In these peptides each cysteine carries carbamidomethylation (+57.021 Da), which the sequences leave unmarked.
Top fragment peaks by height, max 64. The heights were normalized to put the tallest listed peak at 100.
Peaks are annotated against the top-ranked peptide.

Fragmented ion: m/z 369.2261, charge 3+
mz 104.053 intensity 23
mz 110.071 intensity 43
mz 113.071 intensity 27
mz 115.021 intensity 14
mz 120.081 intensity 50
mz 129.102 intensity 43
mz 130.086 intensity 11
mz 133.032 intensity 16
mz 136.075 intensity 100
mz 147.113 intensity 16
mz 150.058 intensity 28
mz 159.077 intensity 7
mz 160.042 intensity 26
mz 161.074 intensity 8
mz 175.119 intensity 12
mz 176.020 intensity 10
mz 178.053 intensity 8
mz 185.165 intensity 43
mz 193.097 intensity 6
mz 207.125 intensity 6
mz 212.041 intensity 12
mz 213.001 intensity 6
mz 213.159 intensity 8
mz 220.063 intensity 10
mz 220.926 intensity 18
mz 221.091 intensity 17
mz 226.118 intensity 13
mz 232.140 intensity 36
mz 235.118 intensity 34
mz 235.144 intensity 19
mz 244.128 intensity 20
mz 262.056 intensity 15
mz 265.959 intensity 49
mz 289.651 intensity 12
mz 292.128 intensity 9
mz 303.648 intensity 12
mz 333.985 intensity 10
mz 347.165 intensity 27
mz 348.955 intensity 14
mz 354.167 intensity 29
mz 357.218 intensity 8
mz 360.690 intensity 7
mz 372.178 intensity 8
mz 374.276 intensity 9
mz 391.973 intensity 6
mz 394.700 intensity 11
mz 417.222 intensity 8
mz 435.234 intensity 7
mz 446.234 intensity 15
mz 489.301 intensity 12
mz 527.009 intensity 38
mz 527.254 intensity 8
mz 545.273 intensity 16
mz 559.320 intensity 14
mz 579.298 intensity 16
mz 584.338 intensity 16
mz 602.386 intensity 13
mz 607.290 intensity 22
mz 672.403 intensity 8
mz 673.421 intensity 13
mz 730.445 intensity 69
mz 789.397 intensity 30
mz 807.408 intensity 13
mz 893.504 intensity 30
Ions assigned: y1 147.11, y3 374.28, y4 489.30, y5 602.39, y6 673.42, y7 730.45, y8 893.50, b2 213.16, y1-18 129.10, y1-17 130.09, a2 185.17, internal-YGA 292.13, Y immonium 136.08
Candidate: IVYGALDKVK (firm, 99%)
Calculated monoisotopic mass: 1104.6543 Da
Precursor error: +2.0 ppm
Bonds covered: 7 of 9
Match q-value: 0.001
Precursor neutral mass: 1104.656 Da
Residues whose order the peaks leave open: I1-V2, K8-V9

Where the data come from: The proteins had been digested by trypsin. Note that fragments of known charge are reported as if singly charged.